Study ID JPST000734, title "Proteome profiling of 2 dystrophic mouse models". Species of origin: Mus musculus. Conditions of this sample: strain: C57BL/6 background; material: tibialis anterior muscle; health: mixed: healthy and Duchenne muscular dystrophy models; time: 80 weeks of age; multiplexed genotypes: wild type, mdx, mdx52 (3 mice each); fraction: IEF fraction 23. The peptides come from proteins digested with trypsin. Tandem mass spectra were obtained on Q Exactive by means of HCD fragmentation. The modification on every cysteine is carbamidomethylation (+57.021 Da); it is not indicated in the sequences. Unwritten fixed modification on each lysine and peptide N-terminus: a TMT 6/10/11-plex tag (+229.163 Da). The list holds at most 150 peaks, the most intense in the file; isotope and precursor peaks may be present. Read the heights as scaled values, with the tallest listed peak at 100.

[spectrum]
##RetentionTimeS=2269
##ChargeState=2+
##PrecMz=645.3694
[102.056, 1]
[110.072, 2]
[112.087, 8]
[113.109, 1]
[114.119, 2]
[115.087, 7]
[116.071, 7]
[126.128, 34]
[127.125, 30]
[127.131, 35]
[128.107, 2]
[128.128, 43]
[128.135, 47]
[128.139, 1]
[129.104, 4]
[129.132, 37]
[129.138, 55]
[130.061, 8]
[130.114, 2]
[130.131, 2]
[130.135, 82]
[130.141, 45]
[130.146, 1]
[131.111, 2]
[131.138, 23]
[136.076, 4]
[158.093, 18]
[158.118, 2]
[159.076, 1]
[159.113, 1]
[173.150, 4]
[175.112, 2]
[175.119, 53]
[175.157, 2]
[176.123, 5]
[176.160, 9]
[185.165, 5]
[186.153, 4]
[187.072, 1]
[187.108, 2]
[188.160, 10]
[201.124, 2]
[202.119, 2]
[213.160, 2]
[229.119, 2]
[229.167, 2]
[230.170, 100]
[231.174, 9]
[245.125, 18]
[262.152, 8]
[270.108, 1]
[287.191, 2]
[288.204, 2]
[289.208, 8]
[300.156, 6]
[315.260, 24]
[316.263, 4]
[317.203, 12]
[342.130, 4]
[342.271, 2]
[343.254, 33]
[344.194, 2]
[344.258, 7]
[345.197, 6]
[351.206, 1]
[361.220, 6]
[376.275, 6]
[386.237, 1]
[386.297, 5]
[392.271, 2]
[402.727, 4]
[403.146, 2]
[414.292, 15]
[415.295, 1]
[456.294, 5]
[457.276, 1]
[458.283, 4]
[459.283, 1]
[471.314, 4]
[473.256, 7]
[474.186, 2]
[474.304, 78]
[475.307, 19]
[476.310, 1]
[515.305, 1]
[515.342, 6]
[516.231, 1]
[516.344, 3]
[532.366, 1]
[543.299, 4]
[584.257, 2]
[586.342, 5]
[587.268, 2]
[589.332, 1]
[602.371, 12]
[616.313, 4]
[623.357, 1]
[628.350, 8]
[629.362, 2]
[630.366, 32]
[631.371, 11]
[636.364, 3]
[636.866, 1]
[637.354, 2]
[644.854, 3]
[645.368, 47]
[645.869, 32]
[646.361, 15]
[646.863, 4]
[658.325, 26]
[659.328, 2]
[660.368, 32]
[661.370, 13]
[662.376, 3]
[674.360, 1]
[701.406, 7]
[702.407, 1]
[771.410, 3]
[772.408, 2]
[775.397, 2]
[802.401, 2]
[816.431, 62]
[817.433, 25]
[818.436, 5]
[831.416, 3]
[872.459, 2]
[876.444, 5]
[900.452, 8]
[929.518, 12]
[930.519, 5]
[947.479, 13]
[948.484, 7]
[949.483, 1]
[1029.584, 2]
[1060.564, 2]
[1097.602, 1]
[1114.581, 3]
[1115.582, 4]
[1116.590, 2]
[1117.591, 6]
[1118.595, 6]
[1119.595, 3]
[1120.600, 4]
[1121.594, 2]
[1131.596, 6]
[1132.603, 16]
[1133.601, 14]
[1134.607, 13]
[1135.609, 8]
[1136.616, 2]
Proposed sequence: LATDADIVSR
Confidence in the match: near certain, 99%
Modified residues: only the fixed ones
Theoretical neutral mass: 1288.7190 Da
Error: +4.1 ppm
Matched intensity: 78%
Backbone bonds with an ion: 9 of 9
Taxon: Mus musculus
Order not fixed by the main ion series: none
Peak identities: 112.087 -> immonium R-NH3, 126.128 -> tag reporter, 127.125 -> tag reporter, 127.131 -> tag reporter, 128.128 -> tag reporter, 128.135 -> tag reporter, 128.139 -> tag reporter, 129.132 -> tag reporter, 129.138 -> tag reporter, 130.131 -> tag reporter, 130.135 -> tag reporter, 130.141 -> tag reporter, 130.146 -> tag reporter, 131.138 -> tag reporter, 158.093 -> y1-NH3, 159.076 -> internal DA-CO, 159.113 -> internal VS-CO, 175.119 -> y1, 176.123 -> y1 isotope, 185.165 -> internal IV-CO, 187.072 -> internal DA, 187.108 -> internal VS, 201.124 -> internal DI-CO, 213.160 -> internal IV, 229.119 -> internal DI, 230.170 -> whole tag, 231.174 -> whole tag isotope, 245.125 -> y2-NH3, 262.152 -> y2, 300.156 -> internal ADI, 315.260 -> a1, 316.263 -> a1 isotope, 343.254 -> b1, 344.194 -> y3-NH3, 344.258 -> b1 isotope, 361.220 -> y3, 386.297 -> a2, 403.146 -> internal TDAD, 414.292 -> b2, 415.295 -> b2 isotope, 456.294 -> y4-H2O, 457.276 -> y4-NH3, 474.304 -> y4, 475.307 -> y4 isotope, 476.310 -> y4 2nd isotope, 515.342 -> b3, 516.344 -> b3 isotope, 589.332 -> y5, 602.371 -> a4, 630.366 -> b4, 631.371 -> b4 isotope, 636.364 -> parent-H2O^2, 636.866 -> parent-H2O^2 isotope, 645.368 -> parent^2, 645.869 -> parent^2 isotope, 660.368 -> y6, 661.370 -> y6 isotope, 662.376 -> y6 2nd isotope, 701.406 -> b5, 702.407 -> b5 isotope, 775.397 -> y7, 816.431 -> b6, 817.433 -> b6 isotope, 818.436 -> b6 2nd isotope, 876.444 -> y8, 929.518 -> b7, 930.519 -> b7 isotope, 947.479 -> y9, 948.484 -> y9 isotope, 949.483 -> y9 2nd isotope, 1097.602 -> b9-H2O